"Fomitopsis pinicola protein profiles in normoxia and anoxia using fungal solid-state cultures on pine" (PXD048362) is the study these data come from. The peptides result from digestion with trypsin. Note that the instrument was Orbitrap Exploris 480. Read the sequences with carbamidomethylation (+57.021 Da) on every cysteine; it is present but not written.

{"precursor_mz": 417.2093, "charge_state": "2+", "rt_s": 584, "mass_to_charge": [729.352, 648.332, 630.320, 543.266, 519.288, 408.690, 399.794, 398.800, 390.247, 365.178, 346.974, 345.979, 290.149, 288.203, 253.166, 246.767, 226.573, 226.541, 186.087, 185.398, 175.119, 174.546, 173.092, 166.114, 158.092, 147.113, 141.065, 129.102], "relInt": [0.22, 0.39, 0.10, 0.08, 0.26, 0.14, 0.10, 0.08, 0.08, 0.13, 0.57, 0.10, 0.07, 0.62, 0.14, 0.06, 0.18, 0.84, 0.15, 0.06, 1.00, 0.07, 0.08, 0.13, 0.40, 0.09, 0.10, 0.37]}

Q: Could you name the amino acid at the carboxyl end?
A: That is arginine (R).

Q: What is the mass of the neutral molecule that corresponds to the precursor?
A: 832.404 Da, found by subtracting 1.00728 from the m/z and multiplying the difference by 2.

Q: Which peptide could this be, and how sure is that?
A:
  NAEESKR (95%)

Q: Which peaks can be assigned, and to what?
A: a2 = 158.09 | y1 = 175.12 | b2 = 186.09 | y3 = 390.25 | y4 = 519.29 | y5-H2O = 630.32 | y5 = 648.33